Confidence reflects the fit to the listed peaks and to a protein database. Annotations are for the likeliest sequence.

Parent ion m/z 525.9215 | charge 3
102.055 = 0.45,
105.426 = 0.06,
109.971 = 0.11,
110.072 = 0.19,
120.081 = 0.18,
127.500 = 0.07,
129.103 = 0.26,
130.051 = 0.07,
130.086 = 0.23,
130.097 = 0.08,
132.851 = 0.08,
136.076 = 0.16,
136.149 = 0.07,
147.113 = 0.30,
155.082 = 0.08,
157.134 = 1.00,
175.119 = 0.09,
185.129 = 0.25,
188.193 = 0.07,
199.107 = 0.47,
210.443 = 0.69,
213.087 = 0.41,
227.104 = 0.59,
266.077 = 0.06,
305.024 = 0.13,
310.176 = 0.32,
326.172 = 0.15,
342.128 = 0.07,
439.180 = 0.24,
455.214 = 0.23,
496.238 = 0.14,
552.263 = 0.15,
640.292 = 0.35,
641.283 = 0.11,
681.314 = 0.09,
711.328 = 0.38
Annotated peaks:
| m/z | ion |
|---|---|
| 147.11 | y1 +K |
| 310.18 | y2 +Y |
| 496.24 | y4 +GE |
| 640.29 | y6 +GS |
| 711.33 | y7 +A |
| 185.13 | b2 +AL |
| 129.10 | y1-H2O |
| 130.09 | y1-NH3 |
| 157.13 | a2 |
| 326.17 | int(PDI) |
| 342.13 | int(EPD) |
| 439.18 | int(PEPD) |
| 455.21 | int(EPDI) |
| 552.26 | int(PEPDI) |
| 102.06 | immonium E |
| 136.08 | immonium Y |
Plausible peptides:
1) ALPEPDIEAGSGEYK (prob. 90%)
Modifications: none; Calculated monoisotopic mass: 1574.7464 Da; Mass error: -2.4 ppm; Intensity explained: 56%; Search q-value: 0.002; Measured neutral mass: 1574.743 Da

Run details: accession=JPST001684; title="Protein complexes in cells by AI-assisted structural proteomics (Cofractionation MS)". Sample organism: Bacillus subtilis subsp. subtilis str. 168. The sample: strain: 168. Digestion of the proteins employed trypsin. Acquisition was done on Q Exactive.